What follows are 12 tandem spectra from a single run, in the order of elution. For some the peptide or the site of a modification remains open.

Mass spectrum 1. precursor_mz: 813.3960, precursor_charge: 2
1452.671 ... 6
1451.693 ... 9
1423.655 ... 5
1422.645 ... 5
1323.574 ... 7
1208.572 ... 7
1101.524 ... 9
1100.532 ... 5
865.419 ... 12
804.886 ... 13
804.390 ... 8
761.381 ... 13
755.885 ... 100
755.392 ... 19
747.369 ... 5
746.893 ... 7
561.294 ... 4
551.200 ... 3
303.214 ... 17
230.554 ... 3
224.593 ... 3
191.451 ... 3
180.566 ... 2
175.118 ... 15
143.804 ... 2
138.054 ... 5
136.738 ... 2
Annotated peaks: 175.118 y1, 303.214 y2, 561.294 y4, 761.381 y6, 1101.524 y9, 755.885 y13^2, 865.419 b8, 1323.574 b12, 1451.693 b13, 746.893 y13-H2O^2, 747.369 y13-NH3^2, 804.390 precursor-H2O^2, 804.886 precursor-NH3^2
Sequence: DGPVRPQN[Deamidated]AEEEKR - 0.85
Modifications: deamidation on N8; Precursor neutral mass: 1624.777 Da

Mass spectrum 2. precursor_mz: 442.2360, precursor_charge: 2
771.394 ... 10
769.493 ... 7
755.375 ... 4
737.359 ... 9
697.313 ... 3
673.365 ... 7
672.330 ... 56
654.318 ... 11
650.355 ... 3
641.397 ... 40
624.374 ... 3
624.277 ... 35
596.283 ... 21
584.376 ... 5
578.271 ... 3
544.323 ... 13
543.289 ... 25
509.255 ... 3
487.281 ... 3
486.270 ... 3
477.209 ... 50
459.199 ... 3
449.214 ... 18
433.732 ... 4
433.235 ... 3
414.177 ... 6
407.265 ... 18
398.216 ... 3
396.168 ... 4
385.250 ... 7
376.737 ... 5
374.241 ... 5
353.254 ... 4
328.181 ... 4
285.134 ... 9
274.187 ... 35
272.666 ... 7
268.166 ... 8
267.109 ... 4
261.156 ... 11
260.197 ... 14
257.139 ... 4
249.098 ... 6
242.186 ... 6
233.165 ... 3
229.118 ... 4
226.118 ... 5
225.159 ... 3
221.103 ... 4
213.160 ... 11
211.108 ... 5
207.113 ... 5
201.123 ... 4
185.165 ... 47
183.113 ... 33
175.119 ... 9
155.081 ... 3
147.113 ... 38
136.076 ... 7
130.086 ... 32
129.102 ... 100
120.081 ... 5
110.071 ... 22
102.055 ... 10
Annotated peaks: 147.113 y1, 260.197 y2, 407.265 y3, 544.323 y4, 272.666 y4^2, 328.181 y5^2, 229.118 b2, 477.209 b4, 624.277 b5, 737.359 b6, 129.102 y1-H2O, 130.086 y1-NH3, 242.186 y2-H2O, 211.108 b2-H2O, 459.199 b4-H2O, 102.055 a1, 201.123 a2, 449.214 a4, 596.283 a5, 433.235 precursor-H2O^2, 396.168 int. E[Dehydrated]HF, 398.216 int. HFL, 110.071 immonium H, 120.081 immonium F
Sequence: EVE[Dehydrated]HFLK - 0.70; alternatively E[Dehydrated]VEHFLK - 0.20
Precursor neutral mass: 882.457 Da

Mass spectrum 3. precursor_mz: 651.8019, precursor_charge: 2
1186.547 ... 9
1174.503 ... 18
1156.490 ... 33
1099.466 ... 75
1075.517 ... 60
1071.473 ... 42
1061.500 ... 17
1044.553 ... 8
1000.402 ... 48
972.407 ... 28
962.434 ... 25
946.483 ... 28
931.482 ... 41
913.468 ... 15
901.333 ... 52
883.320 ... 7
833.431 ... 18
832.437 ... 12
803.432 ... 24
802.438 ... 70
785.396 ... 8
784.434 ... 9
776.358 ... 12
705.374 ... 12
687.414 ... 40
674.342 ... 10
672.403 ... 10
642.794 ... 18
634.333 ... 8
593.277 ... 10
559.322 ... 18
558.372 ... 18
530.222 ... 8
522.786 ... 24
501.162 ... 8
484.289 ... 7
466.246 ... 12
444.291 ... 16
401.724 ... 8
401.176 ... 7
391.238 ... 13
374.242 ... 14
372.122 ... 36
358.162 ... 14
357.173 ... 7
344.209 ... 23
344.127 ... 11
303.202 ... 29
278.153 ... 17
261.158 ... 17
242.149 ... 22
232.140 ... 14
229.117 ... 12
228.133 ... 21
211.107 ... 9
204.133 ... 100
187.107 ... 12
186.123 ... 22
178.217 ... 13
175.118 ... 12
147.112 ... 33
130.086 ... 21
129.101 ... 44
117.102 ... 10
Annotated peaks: 147.112 y1, 204.133 y2, 303.202 y3, 558.372 y5, 687.414 y6, 344.209 y6^2, 802.438 y7, 401.724 y7^2, 931.482 y8, 466.246 y8^2, 1044.553 y9, 522.786 y9^2, 372.122 b3, 501.162 b4, 901.333 b7, 1000.402 b8, 1099.466 b9, 1156.490 b10, 129.101 y1-H2O, 130.086 y1-NH3, 186.123 y2-H2O, 187.107 y2-NH3, 784.434 y7-H2O, 913.468 y8-H2O, 883.320 b7-H2O, 344.127 a3, 972.407 a8, 1071.473 a9, 642.794 precursor-H2O^2, 229.117 int. DL, 358.162 int. DLE, 401.176 int. DER, 484.289 int. ERVV, 530.222 int. EDER
Sequence: C[Pyro-carbamidomethyl]DLEDERVVGK - 0.75
Precursor neutral mass: 1301.589 Da

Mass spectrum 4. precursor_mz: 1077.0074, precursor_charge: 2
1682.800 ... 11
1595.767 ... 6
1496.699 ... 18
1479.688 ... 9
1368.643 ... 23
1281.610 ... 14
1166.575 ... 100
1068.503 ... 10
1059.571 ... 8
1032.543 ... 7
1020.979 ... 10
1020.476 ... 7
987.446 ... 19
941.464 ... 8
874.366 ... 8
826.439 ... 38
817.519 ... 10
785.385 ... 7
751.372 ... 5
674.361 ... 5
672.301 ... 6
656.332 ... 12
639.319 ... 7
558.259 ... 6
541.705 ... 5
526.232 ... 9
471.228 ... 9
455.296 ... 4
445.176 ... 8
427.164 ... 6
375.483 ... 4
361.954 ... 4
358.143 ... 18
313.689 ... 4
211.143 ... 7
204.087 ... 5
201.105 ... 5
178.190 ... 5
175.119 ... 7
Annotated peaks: 175.119 y1, 656.332 y5, 826.439 y7, 941.464 y8, 1166.575 y10, 1281.610 y11, 1368.643 y12, 1496.699 y13, 1595.767 y14, 1682.800 y15, 1020.476 y18^2, 211.143 b2, 471.228 b4, 558.259 b5, 785.385 b7, 987.446 b9, 639.319 b6-H2O, 1479.688 b14-H2O, 1068.503 precursor-NH3^2, 358.143 int. PME, 445.176 int. PMES, 672.301 int. PMESVQ, 1020.979 y18^2 iso1
Sequence: IPMESVQSDPQN[Deamidated]GIHC[Carbamidomethyl]IAR - 0.99
Modifications: deamidation on N12 and carbamidomethylation on C16; Precursor neutral mass: 2152.000 Da

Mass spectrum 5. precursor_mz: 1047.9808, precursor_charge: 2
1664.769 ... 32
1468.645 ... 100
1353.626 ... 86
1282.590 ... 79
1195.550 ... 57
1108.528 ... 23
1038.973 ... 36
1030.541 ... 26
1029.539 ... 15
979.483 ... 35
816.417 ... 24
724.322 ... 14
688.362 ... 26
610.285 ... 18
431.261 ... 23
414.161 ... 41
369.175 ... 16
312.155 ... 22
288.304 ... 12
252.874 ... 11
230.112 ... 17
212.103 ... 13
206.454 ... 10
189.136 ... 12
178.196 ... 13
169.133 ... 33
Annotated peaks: 189.136 y1, 431.261 y3, 688.362 y5, 816.417 y6, 979.483 y7, 1108.528 y8, 1195.550 y9, 1282.590 y10, 1353.626 y11, 1468.645 y12, 1664.769 y14, 230.112 b2, 212.103 b2-H2O, 414.161 b5-NH3, 610.285 b7-NH3, 724.322 b8-H2O, 1038.973 precursor-H2O^2, 312.155 int. PVD, 369.175 int. GPVD
Sequence: QTSGGPVDASSEYQQELER[Methyl] - 0.80; alternatively QTSGGPVDASSEYQQELE[Methyl]R - 0.10
Precursor neutral mass: 2093.947 Da

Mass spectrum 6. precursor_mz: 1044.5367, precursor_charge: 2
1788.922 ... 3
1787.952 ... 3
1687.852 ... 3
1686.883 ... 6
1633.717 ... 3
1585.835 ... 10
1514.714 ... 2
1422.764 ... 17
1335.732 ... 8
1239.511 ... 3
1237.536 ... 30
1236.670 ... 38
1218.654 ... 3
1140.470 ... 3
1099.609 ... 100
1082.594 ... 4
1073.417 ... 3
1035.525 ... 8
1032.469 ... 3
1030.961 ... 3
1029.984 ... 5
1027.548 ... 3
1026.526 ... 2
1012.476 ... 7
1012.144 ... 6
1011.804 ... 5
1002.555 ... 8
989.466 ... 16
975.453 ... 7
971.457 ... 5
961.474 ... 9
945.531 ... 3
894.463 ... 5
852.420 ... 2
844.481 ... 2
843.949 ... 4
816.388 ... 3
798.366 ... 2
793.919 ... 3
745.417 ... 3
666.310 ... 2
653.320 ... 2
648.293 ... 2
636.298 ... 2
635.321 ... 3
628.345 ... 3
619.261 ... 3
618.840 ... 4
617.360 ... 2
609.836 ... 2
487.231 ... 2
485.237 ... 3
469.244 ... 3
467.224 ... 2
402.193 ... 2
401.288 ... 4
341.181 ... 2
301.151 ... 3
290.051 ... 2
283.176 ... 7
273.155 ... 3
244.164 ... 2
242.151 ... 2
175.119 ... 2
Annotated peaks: 175.119 y1, 617.360 y5, 745.417 y6, 844.481 y7, 945.531 y8, 1002.555 y9, 1099.609 y10, 1236.670 y11, 618.840 y11^2, 1335.732 y12, 1422.764 y13, 1585.835 y14, 1686.883 y15, 843.949 y15^2, 1787.952 y16, 894.463 y16^2, 301.151 b4, 402.193 b5, 666.310 b7, 852.420 b9, 989.466 b10, 1082.594 y10-NH3, 1218.654 y11-H2O, 609.836 y11-H2O^2, 485.237 b6-H2O, 648.293 b7-H2O, 971.457 b10-H2O, 273.155 a4, 961.474 a10, 1035.525 precursor-H2O^2, 487.231 int. YSVH
Sequence: GSGVTTYSVHPGTVQSE[Methyl]LVR - 0.55; alternatively GSGVTTYSVHPGTVQSELVR[Methyl] - 0.20
Precursor neutral mass: 2087.059 Da

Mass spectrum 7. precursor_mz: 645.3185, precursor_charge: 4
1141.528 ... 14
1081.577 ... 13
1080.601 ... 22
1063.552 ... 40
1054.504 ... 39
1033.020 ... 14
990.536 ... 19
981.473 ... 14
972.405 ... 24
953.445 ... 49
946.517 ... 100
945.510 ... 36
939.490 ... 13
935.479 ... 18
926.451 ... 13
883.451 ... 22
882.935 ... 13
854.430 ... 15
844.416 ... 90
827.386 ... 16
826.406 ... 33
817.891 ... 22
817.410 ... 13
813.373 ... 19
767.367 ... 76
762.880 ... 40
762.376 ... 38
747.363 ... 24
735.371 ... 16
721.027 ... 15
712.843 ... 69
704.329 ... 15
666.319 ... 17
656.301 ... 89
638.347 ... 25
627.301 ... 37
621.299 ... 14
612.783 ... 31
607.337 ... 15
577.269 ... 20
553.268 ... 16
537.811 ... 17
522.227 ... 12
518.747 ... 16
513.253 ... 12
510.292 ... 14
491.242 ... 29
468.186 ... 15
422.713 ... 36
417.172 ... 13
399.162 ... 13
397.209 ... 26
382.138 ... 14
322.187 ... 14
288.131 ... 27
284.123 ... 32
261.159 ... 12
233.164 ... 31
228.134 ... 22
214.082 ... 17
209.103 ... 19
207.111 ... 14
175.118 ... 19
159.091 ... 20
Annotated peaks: 175.118 y1, 513.253 y4, 747.363 y6, 844.416 y7, 422.713 y7^2, 981.473 y8, 491.242 y8^2, 577.269 y10^2, 612.783 y11^2, 656.301 y12^2, 712.843 y13^2, 762.376 y14^2, 826.406 y15^2, 882.935 y16^2, 939.490 y17^2, 721.027 y20^3, 417.172 b5, 813.373 b9, 926.451 b10, 1054.504 b11, 1033.020 b21^2, 827.386 y7-NH3, 704.329 y13-NH3^2, 817.410 y15-H2O^2, 817.891 y15-NH3^2, 214.082 b3-H2O, 399.162 b5-H2O, 228.134 int. QV, 284.123 int. PAD, 397.209 int. PADL, 510.292 int. PADLL, 638.347 int. PADLLQ, 762.880 y14^2 iso1
Sequence: GSSGQPADLLQVLSAGDHPPHNHSR as its M+1 isotope - 0.99
Modifications: none; Precursor neutral mass: 2577.245 Da (M+1 peak)

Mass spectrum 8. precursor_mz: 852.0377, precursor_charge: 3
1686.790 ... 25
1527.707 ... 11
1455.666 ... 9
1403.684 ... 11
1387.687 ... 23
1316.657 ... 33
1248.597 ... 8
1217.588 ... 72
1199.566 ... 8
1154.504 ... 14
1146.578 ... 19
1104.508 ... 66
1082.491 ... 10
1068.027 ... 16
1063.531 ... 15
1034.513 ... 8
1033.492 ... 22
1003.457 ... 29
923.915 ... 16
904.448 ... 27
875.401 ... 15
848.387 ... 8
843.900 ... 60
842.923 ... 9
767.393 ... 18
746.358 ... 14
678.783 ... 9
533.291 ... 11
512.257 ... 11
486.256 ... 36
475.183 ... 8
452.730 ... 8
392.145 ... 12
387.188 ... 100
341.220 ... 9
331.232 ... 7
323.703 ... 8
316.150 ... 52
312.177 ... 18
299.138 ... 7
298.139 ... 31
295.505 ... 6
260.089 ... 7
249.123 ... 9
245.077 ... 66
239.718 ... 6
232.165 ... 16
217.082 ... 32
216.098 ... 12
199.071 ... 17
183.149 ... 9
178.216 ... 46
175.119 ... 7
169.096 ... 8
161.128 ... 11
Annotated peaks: no assignments
Sequence: unidentified
Precursor neutral mass: 2553.091 Da

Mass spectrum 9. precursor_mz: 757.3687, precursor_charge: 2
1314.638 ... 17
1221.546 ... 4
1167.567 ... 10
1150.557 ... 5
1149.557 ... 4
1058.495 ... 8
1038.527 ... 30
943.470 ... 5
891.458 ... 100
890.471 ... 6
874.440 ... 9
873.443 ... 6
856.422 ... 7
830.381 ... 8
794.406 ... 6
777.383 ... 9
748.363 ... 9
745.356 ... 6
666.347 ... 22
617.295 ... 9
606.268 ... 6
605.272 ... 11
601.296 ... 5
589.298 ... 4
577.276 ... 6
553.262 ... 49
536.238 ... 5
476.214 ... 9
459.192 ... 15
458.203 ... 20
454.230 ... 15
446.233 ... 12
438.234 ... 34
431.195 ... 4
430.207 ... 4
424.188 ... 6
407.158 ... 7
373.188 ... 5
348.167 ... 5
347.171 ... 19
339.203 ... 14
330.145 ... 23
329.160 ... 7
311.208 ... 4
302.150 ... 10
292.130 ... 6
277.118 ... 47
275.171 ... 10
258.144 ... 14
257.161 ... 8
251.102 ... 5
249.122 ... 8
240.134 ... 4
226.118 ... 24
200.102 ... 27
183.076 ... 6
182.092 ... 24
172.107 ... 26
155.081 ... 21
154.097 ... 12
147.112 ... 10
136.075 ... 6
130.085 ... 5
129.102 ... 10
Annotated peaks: 147.112 y1, 275.171 y2, 438.234 y3, 553.262 y4, 666.347 y5, 794.406 y6, 891.458 y7, 446.233 y7^2, 1038.527 y8, 1167.567 y9, 1314.638 y10, 200.102 b2, 347.171 b3, 476.214 b4, 129.102 y1-H2O, 130.085 y1-NH3, 257.161 y2-H2O, 258.144 y2-NH3, 536.238 y4-NH3, 777.383 y6-NH3, 1149.557 y9-H2O, 182.092 b2-H2O, 183.076 b2-NH3, 329.160 b3-H2O, 330.145 b3-NH3, 458.203 b4-H2O, 459.192 b4-NH3, 605.272 b5-H2O, 830.381 b7-H2O, 943.470 b8-H2O, 1058.495 b9-H2O, 172.107 a2, 748.363 precursor-H2O^2, 226.118 int. PQ, 249.122 int. FE-CO, 277.118 int. FE, 292.130 int. YQ, 339.203 int. PQI, 373.188 int. FPQ, 407.158 int. N[Deamidated]YQ, 424.188 int. FEF, 454.230 int. PQIN[Deamidated], 617.295 int. PQIN[Deamidated]Y, 745.356 int. PQIN[Deamidated]YQ, 136.075 immonium Y, 1150.557 y9-H2O iso1
Sequence: QAFEFPQIN[Deamidated]YQK - 0.99
Modifications: deamidation on N9; Precursor neutral mass: 1512.723 Da

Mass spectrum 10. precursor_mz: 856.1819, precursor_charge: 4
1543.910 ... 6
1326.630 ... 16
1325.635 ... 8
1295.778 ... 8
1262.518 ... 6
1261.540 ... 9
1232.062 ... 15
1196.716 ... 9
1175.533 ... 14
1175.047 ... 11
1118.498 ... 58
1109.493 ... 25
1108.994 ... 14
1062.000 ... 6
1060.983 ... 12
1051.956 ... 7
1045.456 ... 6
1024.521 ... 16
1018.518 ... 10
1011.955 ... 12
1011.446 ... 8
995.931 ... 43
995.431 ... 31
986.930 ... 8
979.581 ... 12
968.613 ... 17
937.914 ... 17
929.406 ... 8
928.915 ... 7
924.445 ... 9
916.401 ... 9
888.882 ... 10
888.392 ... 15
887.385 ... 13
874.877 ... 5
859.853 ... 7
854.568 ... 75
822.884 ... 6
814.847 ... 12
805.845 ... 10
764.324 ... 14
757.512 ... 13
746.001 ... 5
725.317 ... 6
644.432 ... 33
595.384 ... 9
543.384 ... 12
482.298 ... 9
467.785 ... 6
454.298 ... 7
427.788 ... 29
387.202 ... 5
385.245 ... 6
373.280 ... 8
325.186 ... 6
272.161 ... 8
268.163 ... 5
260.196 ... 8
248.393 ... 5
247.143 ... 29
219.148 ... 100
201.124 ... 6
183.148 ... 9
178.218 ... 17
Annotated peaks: no assignments
Sequence: none found
Precursor neutral mass: 3420.698 Da

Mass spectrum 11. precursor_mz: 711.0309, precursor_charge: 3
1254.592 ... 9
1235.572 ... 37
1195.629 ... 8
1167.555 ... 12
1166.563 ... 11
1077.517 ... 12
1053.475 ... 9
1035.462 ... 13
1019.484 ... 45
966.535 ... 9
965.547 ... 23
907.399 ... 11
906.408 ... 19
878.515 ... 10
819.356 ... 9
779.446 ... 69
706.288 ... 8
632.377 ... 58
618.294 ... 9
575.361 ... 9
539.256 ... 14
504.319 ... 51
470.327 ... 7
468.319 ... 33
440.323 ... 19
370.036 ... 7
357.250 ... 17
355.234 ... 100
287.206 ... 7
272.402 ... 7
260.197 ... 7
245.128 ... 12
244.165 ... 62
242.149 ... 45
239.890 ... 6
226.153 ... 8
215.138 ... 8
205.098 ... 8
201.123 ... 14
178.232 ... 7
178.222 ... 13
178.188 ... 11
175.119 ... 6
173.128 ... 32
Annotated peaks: 260.197 y2, 504.319 y4, 575.361 y5, 632.377 y6, 779.446 y7, 878.515 y8, 965.547 y9, 201.123 b2, 1019.484 b10, 1235.572 b12-H2O, 618.294 b12-H2O^2, 173.128 a2, 205.098 int. FG, 245.128 int. PF
Sequence: TVIGD[Dehydrated]HGDELFSVFGAPFLK - 0.40; alternatively TVIGDHGD[Dehydrated]ELFSVFGAPFLK - 0.40; alternatively TVIGDHGDE[Dehydrated]LFSVFGAPFLK - 0.05
Precursor neutral mass: 2130.071 Da

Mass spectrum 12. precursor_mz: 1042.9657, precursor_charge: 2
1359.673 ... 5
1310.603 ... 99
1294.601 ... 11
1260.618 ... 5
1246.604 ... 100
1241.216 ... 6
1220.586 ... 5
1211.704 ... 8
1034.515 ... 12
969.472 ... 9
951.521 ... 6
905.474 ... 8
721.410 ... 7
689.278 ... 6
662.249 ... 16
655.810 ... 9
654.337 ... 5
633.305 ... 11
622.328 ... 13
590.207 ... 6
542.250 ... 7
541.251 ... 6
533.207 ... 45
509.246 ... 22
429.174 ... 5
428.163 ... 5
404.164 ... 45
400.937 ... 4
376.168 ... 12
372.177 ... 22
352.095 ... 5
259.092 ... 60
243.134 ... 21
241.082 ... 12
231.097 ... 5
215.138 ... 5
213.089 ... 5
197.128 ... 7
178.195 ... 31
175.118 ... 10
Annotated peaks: 175.118 y1, 509.246 y4, 622.328 y5, 721.410 y6, 969.472 y8, 1310.603 y11, 655.810 y11^2, 404.164 b3, 533.207 b4, 662.249 b5, 541.251 y9-NH3^2, 1246.604 y11-CH4SO, 376.168 a3, 213.089 int. PD, 215.138 int. IE-CO, 231.097 int. ET, 241.082 int. EE-H2O, 243.134 int. IE, 259.092 int. EE, 372.177 int. IEE, 689.278 int. PDETM[Oxidation]V
Sequence: C[Pyro-carbamidomethyl]FIEEIPDETM[Oxidation]VIGNYR - 0.70
Precursor neutral mass: 2083.917 Da

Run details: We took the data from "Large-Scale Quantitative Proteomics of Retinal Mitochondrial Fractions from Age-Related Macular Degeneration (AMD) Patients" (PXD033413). Origin (species): Homo sapiens. Sample details: material: retinal pigment epithelium, organelle-enriched fraction; clinical group: no AMD (Minnesota Grading System stage 1). Protein cleavage by trypsin. The spectra were recorded on Orbitrap Fusion Lumos.